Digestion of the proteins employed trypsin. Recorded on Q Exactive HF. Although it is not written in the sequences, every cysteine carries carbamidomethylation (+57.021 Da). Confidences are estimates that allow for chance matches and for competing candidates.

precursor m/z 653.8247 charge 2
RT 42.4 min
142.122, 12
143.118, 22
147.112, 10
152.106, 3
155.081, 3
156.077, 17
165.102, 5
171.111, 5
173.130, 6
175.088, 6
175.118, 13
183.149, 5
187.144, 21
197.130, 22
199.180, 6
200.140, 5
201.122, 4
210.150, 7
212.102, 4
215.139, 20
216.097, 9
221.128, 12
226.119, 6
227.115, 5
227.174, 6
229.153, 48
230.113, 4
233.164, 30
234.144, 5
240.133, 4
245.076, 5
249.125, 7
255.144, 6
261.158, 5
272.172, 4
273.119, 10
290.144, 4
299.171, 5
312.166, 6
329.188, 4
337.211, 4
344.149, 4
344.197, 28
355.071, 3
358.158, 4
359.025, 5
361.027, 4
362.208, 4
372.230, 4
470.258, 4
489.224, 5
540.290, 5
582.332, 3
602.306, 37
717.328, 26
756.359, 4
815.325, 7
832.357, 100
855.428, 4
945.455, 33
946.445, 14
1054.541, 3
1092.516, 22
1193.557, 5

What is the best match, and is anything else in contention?
1. LTFIN[Deamidated]DLCGPR [secure]

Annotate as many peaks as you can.
* 155.081 = GP internal
* 175.118 = y1
* 187.144 = a2
* 197.130 = b2-H2O
* 215.139 = b2
* 221.128 = TF-CO internal
* 233.164 = FI-CO internal
* 249.125 = TF internal
* 255.144 = y2-NH3
* 261.158 = FI internal
* 272.172 = y2
* 312.166 = y3-NH3
* 329.188 = y3
* 344.197 = b3-H2O
* 362.208 = b3
* 489.224 = y4
* 602.306 = y5
* 717.328 = y6
* 815.325 = y7-NH3
* 832.357 = y7
* 945.455 = y8
* 1092.516 = y9
* 1193.557 = y10

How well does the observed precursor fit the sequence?
By calculation the m/z is 653.8266, which means an error of -3.0 ppm.

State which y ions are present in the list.
y1, y2, y3, y4, y5, y6, y7, y8, y9 and y10.

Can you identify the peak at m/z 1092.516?
The peak at m/z 1092.516 is the ion y9, which here means the last 9 residues (FINDLCGPR), charge 1+.